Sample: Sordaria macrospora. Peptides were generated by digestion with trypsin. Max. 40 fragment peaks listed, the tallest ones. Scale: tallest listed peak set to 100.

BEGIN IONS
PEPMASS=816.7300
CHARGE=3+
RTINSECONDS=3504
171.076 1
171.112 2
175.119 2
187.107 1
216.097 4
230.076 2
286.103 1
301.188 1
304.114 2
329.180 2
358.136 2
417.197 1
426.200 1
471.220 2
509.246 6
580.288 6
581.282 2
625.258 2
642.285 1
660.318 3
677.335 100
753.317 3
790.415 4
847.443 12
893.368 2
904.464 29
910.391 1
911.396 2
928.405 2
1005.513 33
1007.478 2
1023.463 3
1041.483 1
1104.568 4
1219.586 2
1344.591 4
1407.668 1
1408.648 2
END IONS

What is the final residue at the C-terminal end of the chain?
Arginine (R).

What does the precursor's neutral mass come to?
Neutral mass = 3 × (m/z − 1.00728) = 2447.168 Da.

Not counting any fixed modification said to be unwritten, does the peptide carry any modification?
No.

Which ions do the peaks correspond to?
677.335 [y6], 1005.513 [y10], 904.464 [y9], 847.443 [y8], 509.246 [y4], 580.288 [y5], 1104.568 [y11], 1344.591 [b15], 216.097 [int(TGG)], 790.415 [y7], 660.318 [y6-NH3], 753.317 [b9-NH3], 471.220 [b5], 911.396 [b11-NH3], 230.076 [int(ND)], 928.405 [b11], 175.119 [y1], 304.114 [int(STD)], 171.112 [b2], 1219.586 [y12], 625.258 [b7-NH3], 329.180 [int(TGGL)], 358.136 [int(NDAG)], 642.285 [b7], 1041.483 [b12], 910.391 [b11-H2O], 286.103 [int(STD-H2O)], 417.197 [int(LSTD)], 1407.668 [y14]

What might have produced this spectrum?
- GINDAGNGAGTLSTDVTGGLPAGNYR, firm